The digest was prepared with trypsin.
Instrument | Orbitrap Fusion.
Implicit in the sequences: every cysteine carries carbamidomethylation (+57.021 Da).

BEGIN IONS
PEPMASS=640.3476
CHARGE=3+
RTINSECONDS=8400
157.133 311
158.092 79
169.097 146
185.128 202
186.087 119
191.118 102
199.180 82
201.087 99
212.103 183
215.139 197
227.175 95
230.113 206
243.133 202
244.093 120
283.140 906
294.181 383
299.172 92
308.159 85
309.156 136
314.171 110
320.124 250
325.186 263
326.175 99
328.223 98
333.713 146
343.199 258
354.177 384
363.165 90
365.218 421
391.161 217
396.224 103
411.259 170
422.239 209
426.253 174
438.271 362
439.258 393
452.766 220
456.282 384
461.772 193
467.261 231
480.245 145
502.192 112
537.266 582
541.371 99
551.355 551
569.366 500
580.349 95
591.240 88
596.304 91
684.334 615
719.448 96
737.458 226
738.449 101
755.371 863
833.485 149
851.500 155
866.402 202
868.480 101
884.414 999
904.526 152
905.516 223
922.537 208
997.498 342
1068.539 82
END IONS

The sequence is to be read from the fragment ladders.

The precursor sits at m/z 640.3476 with charge 3+, so the neutral mass is 1918.021 Da.

We read the y series from the C-terminus, starting from water plus a proton (19.018):
y2 294.181: +275.163 = a gap that could be F + K
y3 365.218: +71.037 = A
y4 480.245: +115.027 = D
y5 537.266: +57.021 = G
y6 684.334: +147.068 = F
y7 755.371: +71.037 = A
y8 884.414: +129.043 = E
y9 997.498: +113.084 = L/I
y10 1068.539: +71.041 = A
Last y ion to whole peptide (MH+): 850.49 = a stretch that the mass alone does not identify

The b series is read from the N-terminus and starts from a proton (1.007):
b2 230.113: +229.106 = a gap that could be Q + T
b3 343.199: +113.086 = L/I
b4 456.282: +113.083 = L/I
b5 569.366: +113.084 = L/I
b7 737.458: +168.092 = a gap that could be A + P
b8 851.500: +114.042 = N
b9 922.537: +71.037 = A

These steps get as far as {229.106}LLL{168.092}NALEAFGDA{275.163}, leaving the gaps open. Read L as L or I.

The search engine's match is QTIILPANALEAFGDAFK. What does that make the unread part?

The gap of 229.106 is QT, calculated 229.106.
The gap of 168.092 is PA, calculated 168.090.
The gap of 275.163 is FK, calculated 275.163.
Total: 1918.020 Da calculated, 1918.021 Da from the precursor.

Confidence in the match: very high, 99%
Peak annotations: internal AL-28 = 157.133, internal AN-28 = 158.092, internal PA = 169.097, internal AL = 185.128, internal AN = 186.087, internal II-28 = 199.180, internal EA = 201.087, b2-18 = 212.103, internal TI = 215.139, internal II = 227.175, b2 = 230.113, internal LE = 243.133, internal GDA = 244.093, internal PAN = 283.140, y2 = 294.181, internal NAL = 299.172, internal ALE = 314.171, internal FGD = 320.124, b3-18 = 325.186, internal TII = 328.223, b3 = 343.199, internal PANA = 354.177, y3 = 365.218, internal AFGD = 391.161, internal LPAN = 396.224, b4-18 = 438.271, b4-17 = 439.258, b4 = 456.282, internal PANAL = 467.261, y4 = 480.245, y5 = 537.266, a5 = 541.371, b5-18 = 551.355, b5 = 569.366, internal PANALE = 596.304, y6 = 684.334, b7-18 = 719.448, b7 = 737.458, y7 = 755.371, b8-18 = 833.485, b8 = 851.500, y8-18 = 866.402, y8 = 884.414, b9-18 = 904.526, b9-17 = 905.516, b9 = 922.537, y9 = 997.498, y10 = 1068.539